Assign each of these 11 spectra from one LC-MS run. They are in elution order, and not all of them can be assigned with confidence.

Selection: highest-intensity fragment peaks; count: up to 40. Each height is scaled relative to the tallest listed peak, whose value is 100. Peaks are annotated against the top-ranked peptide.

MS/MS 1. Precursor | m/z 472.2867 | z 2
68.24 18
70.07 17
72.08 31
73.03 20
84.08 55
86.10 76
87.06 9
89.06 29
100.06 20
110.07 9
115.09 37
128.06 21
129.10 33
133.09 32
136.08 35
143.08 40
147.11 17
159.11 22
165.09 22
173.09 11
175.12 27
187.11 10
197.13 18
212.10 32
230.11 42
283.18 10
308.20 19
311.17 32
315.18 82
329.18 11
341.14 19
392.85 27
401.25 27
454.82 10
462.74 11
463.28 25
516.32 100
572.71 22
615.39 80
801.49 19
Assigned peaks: 516.32 -> y5 | 615.39 -> y6 | 84.08 -> immonium K-NH3 | 230.11 -> b3 | 143.08 -> b2 | 115.09 -> a2 | 311.17 -> b4-H2O | 212.10 -> b3-H2O | 72.08 -> immonium V | 401.25 -> y8^2 | 175.12 -> y1 | 463.28 -> precursor-H2O^2 | 159.11 -> int(SV-CO) | 801.49 -> y8 | 308.20 -> y6^2 | 329.18 -> b4 | 187.11 -> int(SV)
Match: AASVVGVGKR [99%]
Backbone bonds with an ion: 5 of 9
Termini: one end was not made by the enzyme

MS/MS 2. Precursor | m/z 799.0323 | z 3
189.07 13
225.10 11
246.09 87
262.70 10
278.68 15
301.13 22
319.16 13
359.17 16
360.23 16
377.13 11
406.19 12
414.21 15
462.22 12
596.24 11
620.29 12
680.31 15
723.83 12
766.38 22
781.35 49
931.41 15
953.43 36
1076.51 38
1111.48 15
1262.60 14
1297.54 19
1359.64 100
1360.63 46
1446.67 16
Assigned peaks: 1359.64 -> y11 | 246.09 -> b3 | 1076.51 -> y8 | 953.43 -> y17^2 | 766.38 -> y6 | 1446.67 -> y12 | 360.23 -> y3 | 359.17 -> int(GGML) | 680.31 -> y11^2 | 931.41 -> b10-H2O | 1262.60 -> y10 | 189.07 -> b2 | 723.83 -> y12^2 | 377.13 -> b4
Match: MGGMLAGTTESPGEYFYQDGKR [90%]
Backbone bonds with an ion: 10 of 21
Termini: one end was not made by the enzyme

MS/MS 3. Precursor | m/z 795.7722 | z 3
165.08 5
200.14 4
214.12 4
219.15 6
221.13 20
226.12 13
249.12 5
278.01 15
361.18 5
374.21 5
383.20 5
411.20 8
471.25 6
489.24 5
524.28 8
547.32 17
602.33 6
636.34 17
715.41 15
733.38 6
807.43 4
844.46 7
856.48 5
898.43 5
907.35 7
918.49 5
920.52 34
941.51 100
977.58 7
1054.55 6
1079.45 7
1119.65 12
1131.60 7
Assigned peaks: 941.51 -> y8 | 920.52 -> b8 | 547.32 -> b5 | 715.41 -> y6 | 226.12 -> int(PQ) | 524.28 -> int(PQANI) | 411.20 -> int(PQAN) | 844.46 -> y7 | 471.25 -> y8^2 | 602.33 -> y5 | 374.21 -> int(PYL) | 361.18 -> y3 | 489.24 -> y4 | 807.43 -> b7
Match: KSLFAPYLPQANIPELIQEGR picked at isotope +1 [85%]
Backbone bonds with an ion: 9 of 20

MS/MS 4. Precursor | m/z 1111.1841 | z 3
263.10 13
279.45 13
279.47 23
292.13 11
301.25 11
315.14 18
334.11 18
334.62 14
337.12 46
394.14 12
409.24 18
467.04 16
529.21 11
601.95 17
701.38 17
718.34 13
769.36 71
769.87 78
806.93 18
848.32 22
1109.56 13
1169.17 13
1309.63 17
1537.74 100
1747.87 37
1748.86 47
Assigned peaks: 1537.74 -> y13 | 769.87 -> y13^2 iso1 | 769.36 -> y13^2 | 1748.86 -> y15 iso1 | 1747.87 -> y15 | 848.32 -> b6 | 409.24 -> y3 | 1309.63 -> y11 | 263.10 -> b2 | 394.14 -> b3 | 292.13 -> int(YQ)
Match: FDMYQYPSTSYSLPIPMSNQQESNLYVK picked at isotope +1 [90%]
Backbone bonds with an ion: 7 of 27

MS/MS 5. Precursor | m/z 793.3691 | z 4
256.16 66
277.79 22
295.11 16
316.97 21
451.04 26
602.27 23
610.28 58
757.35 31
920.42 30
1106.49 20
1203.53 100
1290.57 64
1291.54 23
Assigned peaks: 1203.53 -> y10 | 256.16 -> b3 | 1290.57 -> y11 | 610.28 -> y5 | 757.35 -> y6 | 920.42 -> y7 | 602.27 -> y10^2 | 1106.49 -> y9
Match: ALALGSSTVMMGGMLAGTTESPGEYFYQDGK picked at isotope +1 [60%]

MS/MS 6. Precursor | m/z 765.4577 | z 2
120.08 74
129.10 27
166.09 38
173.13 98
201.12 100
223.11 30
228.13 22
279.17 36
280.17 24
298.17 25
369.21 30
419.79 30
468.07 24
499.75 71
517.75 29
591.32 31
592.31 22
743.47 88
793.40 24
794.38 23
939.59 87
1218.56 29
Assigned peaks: 743.47 -> b7 | 939.59 -> b9 | 120.08 -> immonium F | 166.09 -> y1 | 591.32 -> y6 | 223.11 -> y2 | 369.21 -> int(PSLA) | 298.17 -> int(PSL) | 280.17 -> int(PSL-H2O)
Match: KALAIFVPVPSLAGF [90%]
Backbone bonds with an ion: 4 of 14
Termini: one end was not made by the enzyme

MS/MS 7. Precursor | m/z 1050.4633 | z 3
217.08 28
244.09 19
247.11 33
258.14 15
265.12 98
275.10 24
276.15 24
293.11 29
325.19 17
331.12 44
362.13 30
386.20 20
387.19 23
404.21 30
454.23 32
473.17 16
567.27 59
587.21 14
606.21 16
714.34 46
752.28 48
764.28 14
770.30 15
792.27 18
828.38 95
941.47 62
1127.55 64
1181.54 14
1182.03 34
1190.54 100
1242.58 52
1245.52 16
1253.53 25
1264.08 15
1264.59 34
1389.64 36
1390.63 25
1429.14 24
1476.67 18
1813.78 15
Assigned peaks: 1190.54 -> y19^2 | 265.12 -> a2 | 828.38 -> y6 | 1127.55 -> y8 | 941.47 -> y7 | 567.27 -> y4 | 1242.58 -> y9 | 752.28 -> b6-H2O | 714.34 -> y5 | 331.12 -> int(SEN) | 1389.64 -> y10 | 1264.59 -> y20^2 iso1 | 1182.03 -> y19-NH3^2 | 362.13 -> b3-H2O | 404.21 -> y3 | 293.11 -> b2 | 217.08 -> int(SE) | 276.15 -> y2 | 1429.14 -> y23^2 | 275.10 -> b2-H2O | 387.19 -> y3-NH3 | 386.20 -> y3-H2O | 244.09 -> int(EN) | 1476.67 -> y11 | 325.19 -> int(PLN) | 606.21 -> b5-NH3 | 1264.08 -> y20^2 | 258.14 -> y2-H2O | 770.30 -> b6 | 1181.54 -> y19-H2O^2
Match: EYSENFPLNEISNNSFDWLNFYQEK + a sodium ion in place of a proton (+21.982 Da) (site open) [90%]

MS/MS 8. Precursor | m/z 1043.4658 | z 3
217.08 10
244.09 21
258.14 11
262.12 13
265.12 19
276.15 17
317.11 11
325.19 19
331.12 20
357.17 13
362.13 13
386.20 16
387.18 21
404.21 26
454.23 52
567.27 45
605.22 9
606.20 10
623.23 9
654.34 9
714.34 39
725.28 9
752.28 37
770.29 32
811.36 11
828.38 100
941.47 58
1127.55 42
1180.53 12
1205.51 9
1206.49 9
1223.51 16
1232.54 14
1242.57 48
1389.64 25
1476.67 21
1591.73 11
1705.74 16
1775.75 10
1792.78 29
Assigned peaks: 828.38 -> y6 | 941.47 -> y7 | 454.23 -> int(PLNE) | 1242.57 -> y9 | 567.27 -> y4 | 1127.55 -> y8 | 714.34 -> y5 | 752.28 -> b6-H2O | 770.29 -> b6 | 1792.78 -> y14 | 404.21 -> y3 | 1389.64 -> y10 | 387.18 -> y3-NH3 | 244.09 -> int(EN) | 1476.67 -> y11 | 331.12 -> int(SEN) | 325.19 -> int(PLN) | 265.12 -> a2 | 276.15 -> y2 | 1705.74 -> y13 | 1223.51 -> b10 | 386.20 -> y3-H2O | 362.13 -> b3-H2O | 262.12 -> int(NF) | 357.17 -> int(LNE) | 317.11 -> int(SNN(deam)) | 258.14 -> y2-H2O | 811.36 -> y6-NH3 | 217.08 -> int(SE) | 606.20 -> b5-NH3 | 1775.75 -> y14-NH3 | 654.34 -> int(PLNEIS) | 623.23 -> b5 | 1206.49 -> b10-NH3 | 1205.51 -> b10-H2O | 605.22 -> b5-H2O
Match: EYSENFPLNEISNN(deam)SFDWLNFYQEK [55%] / EYSENFPLNEISN(deam)NSFDWLNFYQEK [45%]

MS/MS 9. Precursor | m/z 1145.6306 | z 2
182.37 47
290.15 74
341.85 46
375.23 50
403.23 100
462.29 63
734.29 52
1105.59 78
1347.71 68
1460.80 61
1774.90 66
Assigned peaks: 403.23 -> b4 | 1105.59 -> y10 | 290.15 -> b3 | 1347.71 -> y12 | 1774.90 -> y17 | 462.29 -> y4 | 1460.80 -> y13 | 375.23 -> a4
Match: AAFILADAGLEITSDNLLTITK [60%]

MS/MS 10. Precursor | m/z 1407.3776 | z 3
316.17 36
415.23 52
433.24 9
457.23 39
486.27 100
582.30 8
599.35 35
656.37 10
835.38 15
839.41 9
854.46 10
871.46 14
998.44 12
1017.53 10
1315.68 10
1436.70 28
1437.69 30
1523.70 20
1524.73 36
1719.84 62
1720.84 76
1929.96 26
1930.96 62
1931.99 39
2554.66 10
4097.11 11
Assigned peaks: 486.27 -> b5 | 1720.84 -> y16 iso1 | 1719.84 -> y16 | 415.23 -> b4 | 316.17 -> b3 | 599.35 -> b6 | 1437.69 -> y13 iso1 | 1436.70 -> y13 | 1929.96 -> y18 | 835.38 -> y8 | 871.46 -> b9 | 998.44 -> y9 | 433.24 -> y4 | 582.30 -> int(PNLWA)
Match: (+26)-AAFVAIGNTYGFLTPNLWAEQPLPVSPLDIYSDEASAQK [40%]

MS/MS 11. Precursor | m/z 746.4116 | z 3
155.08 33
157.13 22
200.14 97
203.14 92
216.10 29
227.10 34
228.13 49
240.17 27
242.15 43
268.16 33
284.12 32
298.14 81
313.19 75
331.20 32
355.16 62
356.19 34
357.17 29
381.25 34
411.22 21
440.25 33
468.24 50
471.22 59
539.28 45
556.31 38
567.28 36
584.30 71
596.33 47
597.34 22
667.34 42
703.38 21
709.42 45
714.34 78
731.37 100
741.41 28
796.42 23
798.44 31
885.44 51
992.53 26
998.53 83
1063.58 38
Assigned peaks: 731.37 -> b6 | 200.14 -> a2 | 203.14 -> y2 | 998.53 -> b9 | 298.14 -> int(PEA) | 714.34 -> b6-NH3 | 313.19 -> y3-H2O | 584.30 -> b5 | 355.16 -> int(GPEA) | 471.22 -> b4 | 885.44 -> b8 | 228.13 -> b2 | 539.28 -> int(PEAIQ) | 242.15 -> int(LQ) | 556.31 -> a5 | 567.28 -> b5-NH3 | 227.10 -> int(PE) | 356.19 -> b3 | 381.25 -> int(PGII) | 155.08 -> int(PG) | 268.16 -> int(PGI) | 331.20 -> y3 | 284.12 -> int(GPE) | 798.44 -> y8 | 216.10 -> int(SQ) | 357.17 -> int(LQD) | 741.41 -> y7 | 703.38 -> a6 | 411.22 -> int(PEAI)
Match: NLQDLFPGIISQLGPEAIQAL [99%]
Backbone bonds with an ion: 11 of 20
Termini: one end was not made by the enzyme

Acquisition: The sample was obtained from Saccharomyces cerevisiae. Conditions of this sample: strain: BY4741; material: cells; genotype: ARD1-protein A tagged; treatment: bait Ard1p (NatA); extract: IgG affinity purification of translating ribosomes (sel-TRAP). Digested with trypsin. Fragmentation by HCD; spectra measured on Q Exactive.